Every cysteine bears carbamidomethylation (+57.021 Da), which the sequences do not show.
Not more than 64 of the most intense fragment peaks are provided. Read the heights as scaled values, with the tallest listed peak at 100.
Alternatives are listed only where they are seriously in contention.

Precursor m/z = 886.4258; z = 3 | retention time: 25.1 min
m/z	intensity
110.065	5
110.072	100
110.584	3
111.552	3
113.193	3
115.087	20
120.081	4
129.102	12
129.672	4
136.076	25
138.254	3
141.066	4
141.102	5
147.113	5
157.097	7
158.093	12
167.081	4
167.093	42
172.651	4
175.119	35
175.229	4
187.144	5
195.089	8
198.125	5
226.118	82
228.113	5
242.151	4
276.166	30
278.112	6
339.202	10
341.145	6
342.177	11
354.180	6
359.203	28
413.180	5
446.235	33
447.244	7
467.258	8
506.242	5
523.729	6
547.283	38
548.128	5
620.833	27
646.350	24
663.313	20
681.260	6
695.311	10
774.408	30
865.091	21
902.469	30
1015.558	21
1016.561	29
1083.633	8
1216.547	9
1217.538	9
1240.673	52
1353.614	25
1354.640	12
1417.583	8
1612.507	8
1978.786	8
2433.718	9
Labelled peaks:
- y1, 175.119
- y3, 359.203
- y4, 446.235
- y5, 547.283
- y6, 646.350
- y7, 774.408
- y8, 902.469
- y9, 1015.558
- y11, 1240.673
- y11^2, 620.833
- b2, 278.112
- b5^2, 341.145
- y1-17, 158.093
- y3-17, 342.177
- b11-64, 1216.547
- b12-64, 1353.614
- precursor-64^3, 865.091
- int(GH-28), 167.093
- int(GH), 195.089
- int(PQ-28), 198.125
- int(PQ), 226.118
- int(QL), 242.151
- int(PQL), 339.202
- int(PQLQ), 467.258
- H immonium, 110.072
- Y immonium, 136.076
Candidate peptides:
1. YNSCRPNM[Oxidation]ALGHPQLQQVTSPSR (very high, 98%)
Molecular formula: C110H177N37O36S2 | Monoisotopic mass: 2656.2598 Da | Share of listed intensity explained: 70% | Source protein: DNA repair protein RAD52 homolog (RAD52, P43351) | Stretches of unproven order: Y1-N2, S3-R5, P6-H12, P13-Q14, P21-S22

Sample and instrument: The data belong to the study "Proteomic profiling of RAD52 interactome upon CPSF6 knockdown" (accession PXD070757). The sample is from Homo sapiens. The digesting enzyme was trypsin. Fragmentation by HCD; spectra measured on Q Exactive.